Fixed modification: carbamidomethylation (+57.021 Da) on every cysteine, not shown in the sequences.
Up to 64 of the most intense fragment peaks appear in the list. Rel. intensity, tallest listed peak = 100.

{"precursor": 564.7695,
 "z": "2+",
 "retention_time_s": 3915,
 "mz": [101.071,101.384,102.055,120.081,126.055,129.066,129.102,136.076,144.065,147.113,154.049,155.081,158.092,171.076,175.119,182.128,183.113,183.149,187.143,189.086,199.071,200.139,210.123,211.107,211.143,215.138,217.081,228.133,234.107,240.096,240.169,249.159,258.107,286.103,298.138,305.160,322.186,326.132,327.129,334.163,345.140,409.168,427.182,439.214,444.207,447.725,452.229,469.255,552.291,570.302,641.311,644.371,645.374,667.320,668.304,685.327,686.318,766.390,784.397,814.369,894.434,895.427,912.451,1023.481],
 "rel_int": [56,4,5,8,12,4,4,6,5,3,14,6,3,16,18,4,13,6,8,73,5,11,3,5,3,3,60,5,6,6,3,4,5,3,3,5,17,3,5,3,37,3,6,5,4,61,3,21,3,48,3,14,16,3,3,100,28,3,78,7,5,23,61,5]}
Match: SEQVDTFFR
Estimated confidence: near certain, 99%
Formula: C50H73N13O17
Intensity explained: 77%
Bonds covered: 7 of 8
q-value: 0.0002
From protein: Uncharacterized protein (AXG93_537s1040, A0A176WE81)
Peak annotations: y1 at 175.119, y2 at 322.186, y3 at 469.255, y4 at 570.302, y5 at 685.327, y6 at 784.397, y7 at 912.451, b2 at 217.081, b3 at 345.140, b4 at 444.207, y1-17 at 158.092, y2-17 at 305.160, y3-17 at 452.229, y4-18 at 552.291, y5-18 at 667.320, y5-17 at 668.304, y5-18(2+) at 334.163, y6-18 at 766.390, y7-17 at 895.427, y7-18(2+) at 447.725, y8-18 at 1023.481, b2-18 at 199.071, b3-18 at 327.129, b4-17 at 427.182, a2 at 189.086, internal QV-28 at 200.139, internal QV at 228.133, internal EQ-18 at 240.096, internal EQ at 258.107, Imm-Q at 101.071, Imm-E at 102.055, Imm-F at 120.081

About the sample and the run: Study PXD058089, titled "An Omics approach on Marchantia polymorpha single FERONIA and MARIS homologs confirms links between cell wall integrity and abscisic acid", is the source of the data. The sample was taken from Marchantia polymorpha. Experimental condition: run type: fraction series; material: thallus with rhizoids; pooled conditions: Tak-1, Tak-2, Mpfer-1, Mpmri-1; extract: strong cation exchange fractionation; fraction: SCX fraction 6. Peptides were generated by digestion with trypsin. Note that the data were acquired on Q Exactive Plus with HCD fragmentation.